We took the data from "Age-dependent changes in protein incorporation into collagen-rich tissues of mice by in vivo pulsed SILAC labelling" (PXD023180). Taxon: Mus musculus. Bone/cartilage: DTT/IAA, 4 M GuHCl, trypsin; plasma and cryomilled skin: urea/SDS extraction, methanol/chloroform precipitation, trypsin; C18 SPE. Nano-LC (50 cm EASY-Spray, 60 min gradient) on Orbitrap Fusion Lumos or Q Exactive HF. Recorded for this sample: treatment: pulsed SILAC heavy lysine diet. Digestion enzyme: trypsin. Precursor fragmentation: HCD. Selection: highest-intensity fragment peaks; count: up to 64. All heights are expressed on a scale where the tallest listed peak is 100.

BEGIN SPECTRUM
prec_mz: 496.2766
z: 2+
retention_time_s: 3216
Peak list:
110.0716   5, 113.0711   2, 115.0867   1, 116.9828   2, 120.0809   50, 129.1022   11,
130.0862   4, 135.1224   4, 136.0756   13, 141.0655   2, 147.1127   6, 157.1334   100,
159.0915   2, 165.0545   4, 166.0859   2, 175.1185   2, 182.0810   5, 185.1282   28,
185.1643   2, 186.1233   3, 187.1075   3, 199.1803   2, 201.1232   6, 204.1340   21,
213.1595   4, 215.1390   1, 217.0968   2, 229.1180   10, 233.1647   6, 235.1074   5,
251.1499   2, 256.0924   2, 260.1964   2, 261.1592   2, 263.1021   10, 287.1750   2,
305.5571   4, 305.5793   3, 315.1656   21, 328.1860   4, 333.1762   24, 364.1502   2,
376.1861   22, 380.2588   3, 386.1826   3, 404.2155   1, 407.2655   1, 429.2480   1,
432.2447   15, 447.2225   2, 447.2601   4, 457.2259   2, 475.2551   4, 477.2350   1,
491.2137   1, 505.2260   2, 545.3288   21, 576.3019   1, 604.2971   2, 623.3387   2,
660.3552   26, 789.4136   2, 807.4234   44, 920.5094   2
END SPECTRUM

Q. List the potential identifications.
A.
1) ALFDLVEGK: near certain

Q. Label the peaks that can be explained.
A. 147.1127 is y_1 | 204.1340 is y_2 | 333.1762 is y_3 | 432.2447 is y_4 | 545.3288 is y_5 | 660.3552 is y_6 | 807.4234 is y_7 | 404.2155 is y_7++ | 920.5094 is y_8 | 185.1282 is b_2 | 447.2225 is b_4 | 129.1022 is y_1-H2O | 130.0862 is y_1-NH3 | 186.1233 is y_2-H2O | 187.1075 is y_2-NH3 | 315.1656 is y_3-H2O | 789.4136 is y_7-H2O | 157.1334 is a_2 | 185.1643 is internal LV-CO | 201.1232 is internal DL-CO | 213.1595 is internal LV | 229.1180 is internal DL | 233.1647 is internal LF-CO | 235.1074 is internal FD-CO | 261.1592 is internal LF | 263.1021 is internal FD | 328.1860 is internal DLV | 376.1861 is internal LFD | 457.2259 is internal DLVE | 475.2551 is internal FDLV | 120.0809 is Imm-F